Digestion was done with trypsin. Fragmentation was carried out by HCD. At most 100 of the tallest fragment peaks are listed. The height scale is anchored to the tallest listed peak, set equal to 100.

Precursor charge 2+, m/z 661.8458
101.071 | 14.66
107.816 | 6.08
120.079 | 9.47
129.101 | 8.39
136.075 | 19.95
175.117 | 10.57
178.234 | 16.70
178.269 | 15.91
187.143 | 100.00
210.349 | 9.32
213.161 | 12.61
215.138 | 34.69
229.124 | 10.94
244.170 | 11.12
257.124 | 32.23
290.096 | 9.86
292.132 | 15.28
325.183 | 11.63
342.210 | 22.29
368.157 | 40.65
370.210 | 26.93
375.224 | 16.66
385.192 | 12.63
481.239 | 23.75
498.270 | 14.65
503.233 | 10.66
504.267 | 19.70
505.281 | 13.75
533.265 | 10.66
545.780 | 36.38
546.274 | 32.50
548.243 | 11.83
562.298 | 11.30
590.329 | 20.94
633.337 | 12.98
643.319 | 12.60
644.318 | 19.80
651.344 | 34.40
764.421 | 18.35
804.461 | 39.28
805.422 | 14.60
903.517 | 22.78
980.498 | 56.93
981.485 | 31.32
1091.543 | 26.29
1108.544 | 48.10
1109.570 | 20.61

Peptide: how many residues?
Number of residues: 11.

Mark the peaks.
  375.224 y3
  504.267 y4
  651.344 y5
  764.421 y6
  980.498 y8
  1108.544 y9
  215.138 b2
  129.101 y1-H2O
  1091.543 y9-NH3
  545.780 y9-H2O++
  546.274 y9-NH3++
  325.183 b3-H2O
  187.143 a2
  101.071 Q immonium
  120.079 F immonium

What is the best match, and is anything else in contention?
TLQSELFEVEK, confident, 99%

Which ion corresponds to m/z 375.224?
m/z 375.224 = y3; the last 3 residues (VEK), charge 1+.

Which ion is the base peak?
At m/z 187.143 the ion is a2, which denotes the first 2 residues (TL), charge 1+, minus CO.

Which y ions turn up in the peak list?
y3, y4, y5, y6, y8 and y9.

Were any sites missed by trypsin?
No site was missed.